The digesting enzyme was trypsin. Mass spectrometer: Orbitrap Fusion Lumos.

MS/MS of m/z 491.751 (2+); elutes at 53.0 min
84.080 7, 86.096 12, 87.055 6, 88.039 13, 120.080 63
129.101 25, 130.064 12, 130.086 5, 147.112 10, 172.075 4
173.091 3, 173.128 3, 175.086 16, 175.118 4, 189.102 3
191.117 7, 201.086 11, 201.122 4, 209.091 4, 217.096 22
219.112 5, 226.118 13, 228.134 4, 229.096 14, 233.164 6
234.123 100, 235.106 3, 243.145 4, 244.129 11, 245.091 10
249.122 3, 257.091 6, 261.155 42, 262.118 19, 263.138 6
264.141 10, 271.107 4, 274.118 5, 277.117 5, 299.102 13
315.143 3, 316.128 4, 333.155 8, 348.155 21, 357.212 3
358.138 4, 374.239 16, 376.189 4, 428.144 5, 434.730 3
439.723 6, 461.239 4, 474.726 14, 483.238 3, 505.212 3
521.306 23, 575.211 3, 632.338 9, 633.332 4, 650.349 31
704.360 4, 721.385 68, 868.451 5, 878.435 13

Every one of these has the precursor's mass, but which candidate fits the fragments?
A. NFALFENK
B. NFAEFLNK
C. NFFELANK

NFAEFLNK, choice B.

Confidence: very strong, 99%
Peak identities:
imm(K-NH3) 84.080
imm(L/I) 86.096
a1 87.055
imm(F) 120.080
y1-H2O 129.101
y1-NH3 130.086
y1 147.112
internal-AE-CO 173.091
internal-FA-CO 191.117
internal-AE 201.086
internal-FA 219.112
internal-LN 228.134
a2 234.123
y2-H2O 243.145
y2-NH3 244.129
b2-NH3 245.091
internal-EF-CO 249.122
y2 261.155
b2 262.118
internal-EF 277.117
b3-H2O 315.143
b3-NH3 316.128
b3 333.155
internal-FAE 348.155
y3-NH3 357.212
y3 374.239
y7(2+) 434.730
internal-AEFL 461.239
precursor-NH3(2+) 483.238
y4 521.306
y5-H2O 632.338
y5 650.349
y6-NH3 704.360
y6 721.385
y7 868.451